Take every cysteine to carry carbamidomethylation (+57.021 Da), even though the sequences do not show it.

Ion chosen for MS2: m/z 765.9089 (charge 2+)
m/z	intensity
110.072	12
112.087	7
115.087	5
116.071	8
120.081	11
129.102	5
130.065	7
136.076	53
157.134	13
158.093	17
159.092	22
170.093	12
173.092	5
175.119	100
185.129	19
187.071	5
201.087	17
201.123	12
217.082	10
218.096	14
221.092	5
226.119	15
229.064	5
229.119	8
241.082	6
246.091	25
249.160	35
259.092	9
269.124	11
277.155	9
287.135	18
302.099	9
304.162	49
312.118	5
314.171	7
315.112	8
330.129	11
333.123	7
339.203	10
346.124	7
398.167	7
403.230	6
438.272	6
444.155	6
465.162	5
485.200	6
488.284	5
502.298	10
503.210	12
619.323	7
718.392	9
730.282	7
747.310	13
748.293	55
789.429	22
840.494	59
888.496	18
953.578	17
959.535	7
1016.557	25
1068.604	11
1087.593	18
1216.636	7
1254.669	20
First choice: LYGEDLPQIVIDR
Estimated probability: 0.95
Modifications: none; Elemental formula: C69H111N17O22; Precursor mass error: -3.7 ppm; Share of listed intensity explained: 39%; Cleavages seen: 7 of 12; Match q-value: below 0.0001; Order not shown by the fragments: L1-Y2, G3-E4, P7-I9, I11-D12
Marked peaks: 175.12: y1, 403.23: y3, 502.30: y4, 840.49: y7, 953.58: y8, 1068.60: y9, 1254.67: y11, 277.16: b2, 158.09: y1-NH3, 619.32: y11-NH3^2, 249.16: a2, 302.10: internal GED, 339.20: internal LPQ, 438.27: internal PQIV, 465.16: internal YGED, 112.09: imm(R-NH3), 136.08: imm(Y)
Apparently also in the isolation window: IAEEAGAVAVMALER (2+, m/z 765.40): 185.13: b2, 304.16: y2, 314.17: b3, 488.28: y4, 718.39: y6, 789.43: y7, 888.50: y8, 959.54: y9, 1016.56: y10, 1087.59: y11, 1216.64: y12

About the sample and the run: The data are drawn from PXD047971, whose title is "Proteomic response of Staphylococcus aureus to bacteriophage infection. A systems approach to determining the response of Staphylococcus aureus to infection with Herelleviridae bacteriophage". Origin (species): Staphylococcus aureus. Sample details: strain: SA191REV (sequence type 239); material: cells; medium: LB. Protease used: trypsin. Instrument of acquisition: Q Exactive HF.